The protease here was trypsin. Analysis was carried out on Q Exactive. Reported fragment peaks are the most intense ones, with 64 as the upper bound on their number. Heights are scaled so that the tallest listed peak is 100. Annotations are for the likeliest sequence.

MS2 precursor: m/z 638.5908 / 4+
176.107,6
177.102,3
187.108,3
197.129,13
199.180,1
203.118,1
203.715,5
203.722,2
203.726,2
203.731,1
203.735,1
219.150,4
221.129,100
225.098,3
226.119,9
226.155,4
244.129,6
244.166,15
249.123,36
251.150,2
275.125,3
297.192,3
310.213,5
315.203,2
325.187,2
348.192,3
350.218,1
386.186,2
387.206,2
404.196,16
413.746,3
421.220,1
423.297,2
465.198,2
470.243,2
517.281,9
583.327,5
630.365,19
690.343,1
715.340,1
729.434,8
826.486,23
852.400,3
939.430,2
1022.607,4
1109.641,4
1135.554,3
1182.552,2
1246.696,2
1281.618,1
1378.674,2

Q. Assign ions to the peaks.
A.
244.166,y2
404.196,y3
517.281,y4
630.365,y5
729.434,y6
826.486,y7
413.746,y7(2+)
1022.607,y9
1109.641,y10
1246.696,y11
249.123,b2
348.192,b3
226.155,y2-18
386.186,y3-18
387.206,b4-18
221.129,a2
187.108,int(SV)
197.129,int(PV)
225.098,int(HS)
226.119,int(VGS-18)
244.129,int(VGS)
251.150,int(LH)
275.125,int(HH)
310.213,int(PVI)
350.218,int(VLH)
421.220,int(HSPV)
423.297,int(PVII)
465.198,int(VSDY)
583.327,int(PVIIC(+57.02))

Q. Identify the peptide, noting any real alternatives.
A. {"TFVGSVSDYVLHHSPVPVIIC(+57.02)PK": "firm, 99%"}

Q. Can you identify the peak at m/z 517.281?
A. m/z 517.281 is y4: the last 4 residues (ICPK), charge 1+.

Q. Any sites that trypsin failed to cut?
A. None.